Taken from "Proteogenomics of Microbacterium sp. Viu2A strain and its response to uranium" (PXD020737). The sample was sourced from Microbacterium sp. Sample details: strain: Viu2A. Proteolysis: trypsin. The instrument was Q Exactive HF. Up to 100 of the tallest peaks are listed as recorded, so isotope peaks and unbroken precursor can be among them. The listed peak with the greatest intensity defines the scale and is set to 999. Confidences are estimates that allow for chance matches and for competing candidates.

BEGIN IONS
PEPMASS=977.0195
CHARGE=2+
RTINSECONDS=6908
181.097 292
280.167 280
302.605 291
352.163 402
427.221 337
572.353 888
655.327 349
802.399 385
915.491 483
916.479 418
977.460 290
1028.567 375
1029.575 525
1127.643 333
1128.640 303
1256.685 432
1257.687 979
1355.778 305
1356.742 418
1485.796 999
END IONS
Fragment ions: 572.35 -> y5, 802.40 -> y7 +DD, 915.49 -> y8 +L, 1028.57 -> y9 +L, 1127.64 -> y10 +V, 1256.69 -> y11 +E, 352.16 -> b4-18, 427.22 -> int. PTVE, 655.33 -> int. PTVEVE, 1128.64 -> y10+i
Peptide candidates:
* GNPTVEVEVLLDDGIVQR, 90%
Elemental formula: C84H141N23O30 | Precursor mass error: +1.5 ppm | Matched intensity: 47% | Observed mass: 1952.024 Da